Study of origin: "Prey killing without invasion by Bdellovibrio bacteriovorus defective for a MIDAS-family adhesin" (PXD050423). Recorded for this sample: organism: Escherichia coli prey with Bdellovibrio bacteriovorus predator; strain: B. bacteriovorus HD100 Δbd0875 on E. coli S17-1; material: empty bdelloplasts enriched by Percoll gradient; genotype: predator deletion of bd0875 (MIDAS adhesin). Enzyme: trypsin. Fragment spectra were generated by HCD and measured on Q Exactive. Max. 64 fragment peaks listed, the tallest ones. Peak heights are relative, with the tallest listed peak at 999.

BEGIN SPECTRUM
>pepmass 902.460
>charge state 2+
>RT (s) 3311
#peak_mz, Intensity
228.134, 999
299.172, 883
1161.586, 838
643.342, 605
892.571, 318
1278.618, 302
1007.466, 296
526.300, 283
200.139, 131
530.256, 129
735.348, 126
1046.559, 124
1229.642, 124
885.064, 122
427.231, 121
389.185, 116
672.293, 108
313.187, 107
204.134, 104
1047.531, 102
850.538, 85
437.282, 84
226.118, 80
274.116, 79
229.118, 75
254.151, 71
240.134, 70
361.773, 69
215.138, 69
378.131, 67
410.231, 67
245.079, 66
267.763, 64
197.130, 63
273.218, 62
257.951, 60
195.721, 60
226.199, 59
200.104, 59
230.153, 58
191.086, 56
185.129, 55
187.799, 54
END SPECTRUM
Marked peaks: internal-IA = 185.13 | internal-TI-H2O = 197.13 | internal-AQ = 200.10 | a2 = 200.14 | y2 = 204.13 | internal-TI = 215.14 | b2 = 228.13 | internal-DE = 245.08 | b3 = 299.17 | internal-IAQ = 313.19 | b4 = 427.23 | b5 = 526.30 | y7 = 735.35 | y10 = 1007.47 | y13 = 1278.62
Best match: (+43.01)-AIAQVGTISANSDETVGK
Assignment confidence: tentative, 40%
Next best: something unlisted [tentative, 60%]